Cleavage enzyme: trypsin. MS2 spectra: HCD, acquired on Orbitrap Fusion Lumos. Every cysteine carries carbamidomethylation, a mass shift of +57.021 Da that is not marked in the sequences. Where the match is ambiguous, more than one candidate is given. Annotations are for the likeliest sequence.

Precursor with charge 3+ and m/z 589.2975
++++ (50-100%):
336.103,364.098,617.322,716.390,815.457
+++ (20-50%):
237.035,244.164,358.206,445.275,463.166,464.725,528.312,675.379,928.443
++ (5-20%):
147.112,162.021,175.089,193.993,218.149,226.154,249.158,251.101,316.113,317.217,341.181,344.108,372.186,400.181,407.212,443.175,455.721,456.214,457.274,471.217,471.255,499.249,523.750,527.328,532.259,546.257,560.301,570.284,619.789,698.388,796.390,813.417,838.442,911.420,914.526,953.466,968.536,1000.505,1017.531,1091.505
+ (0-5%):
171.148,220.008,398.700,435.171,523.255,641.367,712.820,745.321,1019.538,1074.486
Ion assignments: 675.379 -> y6, 244.164 -> y2, 528.312 -> y5, 928.443 -> b8, 464.725 -> b8^2, 358.206 -> y3, 457.274 -> y4, 407.212 -> b7^2, 911.420 -> b8-17, 838.442 -> y7, 226.154 -> y2-18, 341.181 -> y3-17, 1091.505 -> b9, 813.417 -> b7, 953.466 -> y8, 456.214 -> b8-17^2, 527.328 -> b4, 796.390 -> b7-17, 546.257 -> b9^2, 619.789 -> b10^2, 147.112 -> y1, 455.721 -> b8-18^2, 698.388 -> b6, 1074.486 -> b9-17, 398.700 -> b7-17^2, 641.367 -> b5
ID: KRLENGDDYFAVNPK
ID confidence: 0.99
Modifications: none
Theoretical neutral mass: 1764.8795 Da
Precursor mass error: -5.0 ppm
Explained intensity: 35%
Observed mass: 1764.871 Da